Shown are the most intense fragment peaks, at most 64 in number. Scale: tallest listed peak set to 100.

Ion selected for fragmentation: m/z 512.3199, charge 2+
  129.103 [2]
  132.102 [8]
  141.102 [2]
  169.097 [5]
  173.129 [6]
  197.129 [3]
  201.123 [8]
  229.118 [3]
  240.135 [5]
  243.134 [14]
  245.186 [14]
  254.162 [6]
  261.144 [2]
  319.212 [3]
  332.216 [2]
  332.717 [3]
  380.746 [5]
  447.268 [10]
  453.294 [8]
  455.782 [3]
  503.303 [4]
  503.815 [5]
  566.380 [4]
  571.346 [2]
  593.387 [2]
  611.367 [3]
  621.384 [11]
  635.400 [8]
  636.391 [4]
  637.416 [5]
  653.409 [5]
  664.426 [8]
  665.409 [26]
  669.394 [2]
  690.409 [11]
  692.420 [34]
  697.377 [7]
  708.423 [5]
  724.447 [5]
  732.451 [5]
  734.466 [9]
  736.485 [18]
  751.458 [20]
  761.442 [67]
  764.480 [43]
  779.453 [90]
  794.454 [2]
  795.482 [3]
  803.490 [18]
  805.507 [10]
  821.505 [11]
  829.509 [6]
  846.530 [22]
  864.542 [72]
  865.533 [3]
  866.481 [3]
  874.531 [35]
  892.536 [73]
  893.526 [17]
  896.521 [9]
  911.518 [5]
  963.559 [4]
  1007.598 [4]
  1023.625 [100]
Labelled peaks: {"132.102": "y1 +L", "245.186": "y2 +L", "332.216": "y3 +S", "169.097": "b2 +AP", "240.135": "b3 +A", "621.384": "b6 +PRK", "692.420": "b7 +A", "779.453": "b8 +S", "892.536": "b9 +L", "761.442": "b8-H2O", "874.531": "b9-H2O", "141.102": "a2", "593.387": "a6", "664.426": "a7", "751.458": "a8", "864.542": "a9", "1023.625": "prec", "453.294": "int(APRK)", "653.409": "int(PRKASL)"}
Hits:
1. APAPRKASLL | 0.99
Modified residues: none
Elemental formula: C46H82N14O12
Error: +1.5 ppm
Bonds covered: 6 of 9
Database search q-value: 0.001
Species: Homo sapiens
Precursor neutral mass: 1022.625 Da
Apparently also in the isolation window: KPRSPVVEL [z=2] - y2 261.144, b6 665.409, b7 764.480, b8 893.526, y8 896.521

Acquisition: Sample source (organism): Homo sapiens. Recorded for this sample: strain: C1R.B*07:02; material: B-lymphoblastoid cells; genotype: transfected with HLA-B*07:02; treatment: uninfected; extract: HLA class I peptides immunopurified with W6/32 antibody; fraction: pool 6. Enzyme field: none; sample not digested. Spectra from Q Exactive.